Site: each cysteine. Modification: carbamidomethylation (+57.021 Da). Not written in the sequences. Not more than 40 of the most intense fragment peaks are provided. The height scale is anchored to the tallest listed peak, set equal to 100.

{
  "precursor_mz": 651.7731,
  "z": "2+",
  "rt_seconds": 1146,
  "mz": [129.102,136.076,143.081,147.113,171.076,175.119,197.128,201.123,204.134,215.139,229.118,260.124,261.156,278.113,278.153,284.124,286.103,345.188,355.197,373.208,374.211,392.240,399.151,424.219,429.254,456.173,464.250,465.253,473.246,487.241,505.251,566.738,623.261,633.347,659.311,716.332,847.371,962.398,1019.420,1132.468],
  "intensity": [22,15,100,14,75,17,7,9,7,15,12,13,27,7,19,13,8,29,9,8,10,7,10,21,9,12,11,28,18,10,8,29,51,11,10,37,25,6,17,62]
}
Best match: GP(ox)P(ox)GDMGGEGAP(ox)GR
Assignment confidence: favoured, 75%
Next best: nothing close
Measured neutral mass: 1301.532 Da
What each peak is: 143.081 = a2, 171.076 = b2, 175.119 = y1, 284.124 = b3, 286.103 = int P(ox)GD, 345.188 = y3, 399.151 = int P(ox)P(ox)GD, 456.173 = b5, 473.246 = y5, 566.738 = y12++, 623.261 = y13++, 659.311 = y7, 716.332 = y8, 847.371 = y9, 962.398 = y10, 1019.420 = y11, 1132.468 = y12

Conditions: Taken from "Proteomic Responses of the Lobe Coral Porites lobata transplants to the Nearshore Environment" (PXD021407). Taxon: Porites lobata. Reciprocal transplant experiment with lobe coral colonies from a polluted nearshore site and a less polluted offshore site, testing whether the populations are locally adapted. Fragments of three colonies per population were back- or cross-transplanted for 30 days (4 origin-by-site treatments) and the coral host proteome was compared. Coral host S9 fraction in 6 M urea, centrifuged to remove zooxanthellae; reduced, alkylated, trypsin-digested; nanoLC C18 (5-35% acetonitrile, 90 min) on Q Exactive, top-20 DDA, triplicate injections, QC every 5th injection. Experimental condition: material: coral fragment; extract: host S9 post-mitochondrial protein fraction, tryptic digest. The digest was prepared with trypsin. Fragmentation was carried out by HCD, with Q Exactive as the instrument.